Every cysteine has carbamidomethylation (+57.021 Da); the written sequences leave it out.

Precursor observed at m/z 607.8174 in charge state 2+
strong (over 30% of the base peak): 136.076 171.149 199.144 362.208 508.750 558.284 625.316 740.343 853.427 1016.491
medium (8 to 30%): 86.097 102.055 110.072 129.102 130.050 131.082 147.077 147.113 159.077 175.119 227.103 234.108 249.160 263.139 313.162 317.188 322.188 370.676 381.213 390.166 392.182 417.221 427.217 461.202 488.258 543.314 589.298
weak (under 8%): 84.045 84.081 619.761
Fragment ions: 175.119: y1 +R, 417.221: y3 +NQ, 488.258: y4 +A, 625.316: y5 +H, 313.162: y5^2, 740.343: y6 +D, 370.676: y6^2, 853.427: y7 +I, 427.217: y7^2, 1016.491: y8 +Y, 508.750: y8^2, 558.284: y9^2 +V, 199.144: b2 +VV, 362.208: b3 +Y, 171.149: a2, 263.139: int. VY, 392.182: int. YID, 84.045: Imm-Q-NH3, 86.097: Imm-L/I, 110.072: Imm-H, 136.076: Imm-Y
Call: VVYIDHANQR (high)
Modifications: none
Chemical formula: C53H83N17O16
Monoisotopic mass: 1213.6204 Da
Mass error: -0.1 ppm
Share of listed intensity explained: 76%
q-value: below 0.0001
From protein: Ubiquitin-protein ligase (Esi_0086_0094, D7G818)
Position in protein: 198-207
Taxon: Ectocarpus siliculosus
Observed mass: 1213.620 Da

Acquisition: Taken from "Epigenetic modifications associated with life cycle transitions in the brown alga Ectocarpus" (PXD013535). The sample derives from Ectocarpus siliculosus. Recorded for this sample: strain: Ec32; material: histones from isolated nuclei; extract: acid-extracted histones, SDS-PAGE gel band, protease digest. Cleavage enzyme: trypsin. Fragment spectra were generated by HCD and measured on Q Exactive HF-X.